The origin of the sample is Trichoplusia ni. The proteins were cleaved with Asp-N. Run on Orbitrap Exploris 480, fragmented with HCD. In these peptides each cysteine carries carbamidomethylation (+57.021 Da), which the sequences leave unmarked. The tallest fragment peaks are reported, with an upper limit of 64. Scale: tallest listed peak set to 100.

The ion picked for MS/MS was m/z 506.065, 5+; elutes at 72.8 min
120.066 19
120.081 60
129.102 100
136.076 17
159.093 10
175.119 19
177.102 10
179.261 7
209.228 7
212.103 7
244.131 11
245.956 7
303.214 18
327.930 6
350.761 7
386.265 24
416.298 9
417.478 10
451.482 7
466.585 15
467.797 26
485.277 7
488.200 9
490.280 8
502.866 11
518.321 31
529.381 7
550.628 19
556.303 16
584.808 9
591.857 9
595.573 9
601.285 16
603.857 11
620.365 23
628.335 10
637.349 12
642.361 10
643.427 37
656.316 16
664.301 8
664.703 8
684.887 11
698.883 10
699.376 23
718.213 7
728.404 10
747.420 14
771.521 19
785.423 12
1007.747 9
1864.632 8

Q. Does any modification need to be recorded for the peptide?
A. No, there is none to report.

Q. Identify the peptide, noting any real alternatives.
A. DDKELKMPNSEGFTYKNLLKR, probability 0.99

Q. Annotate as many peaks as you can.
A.
y1 +R 175.119
y2 +K 303.214
y3 +L 416.298
y4 +L 529.381
y5 +N 643.427
y6 +K 771.521
y6(2+) 386.265
y7(2+) +Y 467.797
y8(2+) +T 518.321
y9(2+) +F 591.857
y10(2+) +G 620.365
y11(2+) +E 684.887
y12(2+) +S 728.404
y13(2+) +N 785.423
y14(3+) +P 556.303
b4 488.200
b5 +L 601.285
b12-17(2+) 664.301
internal PN 212.103
internal DK 244.131
imm. F 120.081
imm. Y 136.076

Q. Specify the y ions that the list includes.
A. y1, y2, y3, y4, y5, y6, y7, y8, y9, y10, y11, y12, y13 and y14.

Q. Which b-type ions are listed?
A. b4 and b5.

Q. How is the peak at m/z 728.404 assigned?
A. Identity of m/z 728.404: y12(2+) - the last 12 residues (SEGFTYKNLLKR), charge 2+.

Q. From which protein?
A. Reticulocalbin-3 (LOC113508566, A0A7E5X2Q6), residues 140 to 160.